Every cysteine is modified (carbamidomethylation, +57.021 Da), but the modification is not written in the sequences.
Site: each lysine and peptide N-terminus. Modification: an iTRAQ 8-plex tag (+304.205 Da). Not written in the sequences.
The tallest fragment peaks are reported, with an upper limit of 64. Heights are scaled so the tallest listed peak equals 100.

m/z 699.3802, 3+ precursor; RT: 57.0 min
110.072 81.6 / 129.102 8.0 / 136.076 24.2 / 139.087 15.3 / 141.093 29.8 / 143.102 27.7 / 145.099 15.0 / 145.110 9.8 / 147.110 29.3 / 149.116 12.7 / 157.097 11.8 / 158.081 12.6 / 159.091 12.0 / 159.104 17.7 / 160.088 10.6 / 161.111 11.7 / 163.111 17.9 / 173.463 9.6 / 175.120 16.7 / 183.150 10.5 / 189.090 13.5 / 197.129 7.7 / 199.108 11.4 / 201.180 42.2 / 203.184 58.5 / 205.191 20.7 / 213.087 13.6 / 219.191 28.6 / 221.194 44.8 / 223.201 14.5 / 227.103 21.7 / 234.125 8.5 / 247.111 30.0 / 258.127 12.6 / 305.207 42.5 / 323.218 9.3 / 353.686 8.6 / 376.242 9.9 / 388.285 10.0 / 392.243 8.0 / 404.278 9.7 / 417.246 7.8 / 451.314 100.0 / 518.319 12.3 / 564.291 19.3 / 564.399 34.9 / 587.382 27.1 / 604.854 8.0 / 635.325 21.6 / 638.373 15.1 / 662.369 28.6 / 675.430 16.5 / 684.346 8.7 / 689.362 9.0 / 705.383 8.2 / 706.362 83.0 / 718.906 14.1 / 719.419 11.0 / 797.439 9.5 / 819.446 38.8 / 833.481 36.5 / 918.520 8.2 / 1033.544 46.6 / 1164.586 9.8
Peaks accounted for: 247.111: y2, 833.481: y5, 417.246: y5²⁺, 392.243: b1, 564.291: b3, 635.325: b4, 706.362: b5, 819.446: b6, 918.520: b7, 1033.544: b8, 1164.586: b9, 587.382: int(PGK)
Potential peptides:
#1 SGDAAIVDMVPGKPM | 99%
Elemental formula: C77[13C]14H154N22[15N]2O27S2; Explained intensity: 24%; Bonds covered: 10 of 14; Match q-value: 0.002; Peptide ends: one end was not made by the enzyme; Order taken from the database: G2-D3, P11-K13, P14-M15

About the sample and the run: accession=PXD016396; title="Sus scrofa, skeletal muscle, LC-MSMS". Sample origin: Sus scrofa domesticus. Weaned piglets were fed a control diet (1.31% lysine), a lysine-deficient diet (0.83%), or a lysine-deficient diet followed by rescue with the control level, to test whether satellite cells and the mTORC1 pathway mediate lysine-driven muscle growth. Longissimus dorsi muscle from day 28 was analysed by 8-plex iTRAQ proteomics, with the three diet groups multiplexed in each run. Conditions of this sample: run type: fraction series; strain: Duroc x Landrace x Large White crossbred; material: longissimus dorsi skeletal muscle; multiplexed diets: control (1.31% lysine), lysine deficiency (0.83% lysine), lysine rescue, pooled reference; fraction: 14. Proteins were cut into peptides with trypsin. Instrument: Orbitrap Fusion; fragmentation: HCD.